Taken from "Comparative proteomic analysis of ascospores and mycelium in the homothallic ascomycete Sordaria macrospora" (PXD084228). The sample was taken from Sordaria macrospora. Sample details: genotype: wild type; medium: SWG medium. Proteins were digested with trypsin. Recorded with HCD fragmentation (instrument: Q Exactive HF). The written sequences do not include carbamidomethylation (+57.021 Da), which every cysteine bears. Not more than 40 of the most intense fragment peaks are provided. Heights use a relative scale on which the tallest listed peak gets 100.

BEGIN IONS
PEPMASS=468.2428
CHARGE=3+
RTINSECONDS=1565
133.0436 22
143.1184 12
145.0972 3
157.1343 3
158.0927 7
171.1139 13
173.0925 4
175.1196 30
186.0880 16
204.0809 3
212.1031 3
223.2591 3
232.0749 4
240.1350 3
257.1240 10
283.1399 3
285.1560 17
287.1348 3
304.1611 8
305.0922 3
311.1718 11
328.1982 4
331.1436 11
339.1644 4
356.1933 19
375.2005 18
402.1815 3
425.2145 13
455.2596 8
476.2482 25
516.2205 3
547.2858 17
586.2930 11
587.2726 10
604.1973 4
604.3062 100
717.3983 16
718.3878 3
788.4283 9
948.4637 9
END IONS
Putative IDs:
- VANAVCALGATAER (near certain)
Monoisotopic mass: 1401.7034 Da; Error: +2.2 ppm; Bond coverage: 12 of 13; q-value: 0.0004; Species: Sordaria macrospora; Observed mass: 1401.707 Da; Order not shown by the fragments: V1-A2
Assignments:
y1: 175.1196
y2: 304.1611
y3: 375.2005
y4: 476.2482
y5: 547.2858
y6: 604.3062
y7: 717.3983
y8: 788.4283
y9: 948.4637
b2: 171.1139
b3: 285.1560
b4: 356.1933
b5: 455.2596
y1-NH3: 158.0927
y2-NH3: 287.1348
y6-H2O: 586.2930
y6-NH3: 587.2726
b4-NH3: 339.1644
a2: 143.1184
a4: 328.1982
internal AT-CO: 145.0972
internal AT: 173.0925
internal AN: 186.0880
internal CA-CO: 204.0809
internal CA: 232.0749
internal ANA: 257.1240
internal AVC: 331.1436
internal AVCA: 402.1815
immonium C(cam): 133.0436